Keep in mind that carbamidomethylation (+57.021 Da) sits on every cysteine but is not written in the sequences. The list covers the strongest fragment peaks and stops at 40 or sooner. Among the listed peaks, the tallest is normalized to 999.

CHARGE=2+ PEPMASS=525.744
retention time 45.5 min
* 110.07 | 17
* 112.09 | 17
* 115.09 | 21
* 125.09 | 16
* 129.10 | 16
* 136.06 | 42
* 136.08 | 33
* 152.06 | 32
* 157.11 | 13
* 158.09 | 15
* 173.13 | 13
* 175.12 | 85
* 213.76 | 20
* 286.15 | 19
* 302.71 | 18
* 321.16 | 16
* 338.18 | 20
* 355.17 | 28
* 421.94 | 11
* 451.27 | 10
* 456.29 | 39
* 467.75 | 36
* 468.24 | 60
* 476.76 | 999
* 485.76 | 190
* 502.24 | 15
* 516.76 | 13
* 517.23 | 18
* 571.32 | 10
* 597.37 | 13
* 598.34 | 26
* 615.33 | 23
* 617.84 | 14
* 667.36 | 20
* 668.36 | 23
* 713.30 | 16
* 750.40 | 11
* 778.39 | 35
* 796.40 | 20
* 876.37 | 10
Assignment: RES[Phospho]FLYR - 99%
Elemental formula: C44H68N13O15P
Calculated mass: 1049.4695 Da
Matched intensity: 70%
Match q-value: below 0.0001
Order taken from the database: R1-E2
Labelled peaks: {"476.76": "parent-H3PO4^2+", "175.12": "y1", "778.39": "b6-H3PO4", "136.08": "Imm-Y", "355.17": "b3-H3PO4", "598.34": "y4", "615.33": "b5-H3PO4", "796.40": "y6-H3PO4", "338.18": "y2", "667.36": "y5-H3PO4", "286.15": "b2", "517.23": "parent-NH3^2+", "112.09": "Imm-R-NH3", "321.16": "y2-NH3", "713.30": "b5", "158.09": "y1-NH3", "502.24": "b4-H3PO4", "157.11": "y1-H2O", "876.37": "b6", "451.27": "y3"}

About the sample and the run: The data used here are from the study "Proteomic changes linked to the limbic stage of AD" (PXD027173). Sample origin: Homo sapiens. Conditions of this sample: material: brain tissue, perirhinal cortex; clinical group: Alzheimer's disease (Braak stage III-IV); extract: Fe(III)-IMAC phosphopeptide enrichment. Proteolytic enzyme: trypsin. Fragmentation by HCD; spectra measured on Q Exactive HF.